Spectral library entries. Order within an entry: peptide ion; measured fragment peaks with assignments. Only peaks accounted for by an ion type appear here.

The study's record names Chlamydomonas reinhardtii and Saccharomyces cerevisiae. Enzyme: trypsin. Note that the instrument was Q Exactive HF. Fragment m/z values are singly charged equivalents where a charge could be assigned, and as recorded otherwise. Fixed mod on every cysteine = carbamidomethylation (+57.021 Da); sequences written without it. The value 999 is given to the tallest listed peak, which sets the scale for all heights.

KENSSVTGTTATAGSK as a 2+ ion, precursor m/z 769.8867
```text
129.102 ; intensité 324 [y1-H2O]
147.113 ; intensité 50 [y1]
216.138 ; intensité 21 [y2-H2O]
240.135 ; intensité 58 [b2-H2O]
258.145 ; intensité 57 [b2]
291.167 ; intensité 78 [y3]
362.201 ; intensité 83 [y4]
463.251 ; intensité 80 [y5]
534.283 ; intensité 40 [y6]
645.325 ; intensité 24 [b6]
793.404 ; intensité 133 [y9]
894.451 ; intensité 217 [y10]
993.522 ; intensité 71 [y11]
1080.544 ; intensité 79 [y12]
1281.622 ; intensité 64 [y14]
1410.646 ; intensité 42 [y15]
1538.771 ; intensité 999 [precursor]
```
Match confidence: 0.99

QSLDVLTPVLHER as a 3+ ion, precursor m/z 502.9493
```text
110.072 ; intensité 78 [Imm-H]
175.119 ; intensité 261 [y1]
216.100 ; intensité 60 [b2]
312.158 ; intensité 68 [b3-NH3]
316.151 ; intensité 47 [int SLD]
328.186 ; intensité 90 [int LDV]
375.717 ; intensité 285 [y6++]
441.220 ; intensité 239 [y3]
525.267 ; intensité 268 [b5-H2O]
554.304 ; intensité 543 [y4]
638.350 ; intensité 143 [b6-H2O]
653.371 ; intensité 227 [y5]
750.426 ; intensité 999 [y6]
851.473 ; intensité 166 [y7]
```
Match confidence: 0.99

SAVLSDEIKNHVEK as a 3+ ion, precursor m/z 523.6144
```text
110.071 ; intensité 90 [Imm-H]
129.102 ; intensité 465 [y1-H2O]
130.086 ; intensité 146 [y1-NH3]
131.082 ; intensité 866 [a2]
143.118 ; intensité 155 [int AV-CO]
147.113 ; intensité 310 [y1]
159.077 ; intensité 667 [b2]
171.113 ; intensité 112 [int AV]
173.129 ; intensité 127 [int LS-CO]
183.113 ; intensité 107 [int LS-H2O]
185.165 ; intensité 363 [int VL-CO]
201.125 ; intensité 131 [int LS]
213.160 ; intensité 162 [int VL]
240.134 ; intensité 118 [b3-H2O]
258.145 ; intensité 423 [b3]
276.155 ; intensité 238 [y2]
332.111 ; intensité 102 [int SDE]
375.226 ; intensité 71 [y3]
445.192 ; intensité 86 [int LSDE]
512.279 ; intensité 77 [y4]
556.290 ; intensité 65 [y9++]
626.328 ; intensité 169 [y5]
754.424 ; intensité 190 [y6]
867.503 ; intensité 131 [y7]
1111.571 ; intensité 78 [y9]
1180.603 ; intensité 167 [y10-H2O]
1198.609 ; intensité 999 [y10]
1294.678 ; intensité 115 [y11-NH3]
1311.691 ; intensité 853 [y11]
1410.760 ; intensité 360 [y12]
```
Match confidence: 0.99

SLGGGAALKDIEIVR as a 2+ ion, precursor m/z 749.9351
```text
173.128 ; intensité 578 [a2]
175.119 ; intensité 290 [y1]
183.114 ; intensité 55 [b2-H2O]
201.124 ; intensité 192 [b2]
213.160 ; intensité 71 [int IV]
228.135 ; intensité 69 [int LGG]
354.175 ; intensité 73 [b5-H2O]
387.270 ; intensité 74 [y3]
425.215 ; intensité 115 [b6-H2O]
496.251 ; intensité 101 [b7-H2O]
514.262 ; intensité 66 [b7]
564.341 ; intensité 59 [y10++]
621.364 ; intensité 93 [y12++]
629.400 ; intensité 255 [y5]
744.424 ; intensité 307 [y6]
872.521 ; intensité 405 [y7]
985.603 ; intensité 338 [y8]
1056.641 ; intensité 407 [y9]
1184.697 ; intensité 68 [y11]
1241.727 ; intensité 60 [y12]
1298.744 ; intensité 999 [y13]
1411.823 ; intensité 70 [y14]
```
Match confidence: 0.99